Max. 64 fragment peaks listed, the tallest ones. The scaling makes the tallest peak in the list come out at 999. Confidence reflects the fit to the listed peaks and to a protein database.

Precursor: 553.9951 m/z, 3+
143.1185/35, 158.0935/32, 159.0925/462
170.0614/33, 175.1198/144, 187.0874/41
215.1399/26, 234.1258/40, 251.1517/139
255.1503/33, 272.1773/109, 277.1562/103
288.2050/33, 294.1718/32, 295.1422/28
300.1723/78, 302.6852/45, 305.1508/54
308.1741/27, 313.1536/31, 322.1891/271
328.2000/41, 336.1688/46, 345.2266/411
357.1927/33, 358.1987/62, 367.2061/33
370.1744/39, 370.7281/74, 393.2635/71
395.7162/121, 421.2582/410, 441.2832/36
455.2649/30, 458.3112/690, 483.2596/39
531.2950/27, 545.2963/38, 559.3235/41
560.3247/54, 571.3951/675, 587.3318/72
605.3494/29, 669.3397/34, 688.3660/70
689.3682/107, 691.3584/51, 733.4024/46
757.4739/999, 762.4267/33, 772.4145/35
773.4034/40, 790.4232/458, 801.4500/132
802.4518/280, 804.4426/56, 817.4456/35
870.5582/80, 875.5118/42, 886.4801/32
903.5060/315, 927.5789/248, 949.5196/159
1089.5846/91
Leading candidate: LHAVPSQGLWLLGLR
Confidence: 0.99
PTMs: none
Precursor mass error: +0.9 ppm
Explained intensity: 82%
Cleavages seen: 12 of 14
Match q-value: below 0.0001
Residues the ladder does not order: L1-H2, P5-S6
Ions assigned: 175.1198: y1, 288.2050: y2, 345.2266: y3, 458.3112: y4, 571.3951: y5, 757.4739: y6, 870.5582: y7, 927.5789: y8, 251.1517: b2, 322.1891: b3, 421.2582: b4, 605.3494: b6, 733.4024: b7, 367.2061: b7++, 790.4232: b8, 395.7162: b8++, 903.5060: b9, 1089.5846: b10, 545.2963: b10++, 158.0935: y1-NH3, 328.2000: y3-NH3, 441.2832: y4-NH3, 370.7281: y6-NH3++, 587.3318: b6-H2O, 294.1718: b6-H2O++, 358.1987: b7-H2O++, 772.4145: b8-H2O, 773.4034: b8-NH3, 886.4801: b9-NH3, 393.2635: a4, 762.4267: a8, 875.5118: a9, 272.1773: int(LW-CO), 295.1422: int(PSQ-H2O), 300.1723: int(LW), 308.1741: int(HAV), 313.1536: int(PSQ), 357.1927: int(GLW), 370.1744: int(PSQG), 483.2596: int(PSQGL), 669.3397: int(PSQGLW), 159.0925: immonium W

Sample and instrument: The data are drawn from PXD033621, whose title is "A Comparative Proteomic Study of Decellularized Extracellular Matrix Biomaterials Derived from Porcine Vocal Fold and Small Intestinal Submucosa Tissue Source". Species of origin: Sus scrofa. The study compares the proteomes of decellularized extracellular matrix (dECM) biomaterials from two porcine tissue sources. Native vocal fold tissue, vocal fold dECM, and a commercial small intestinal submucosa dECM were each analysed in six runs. The sample: material: vocal fold; treatment: decellularized. The proteins underwent trypsin digestion. Recorded on Orbitrap Fusion.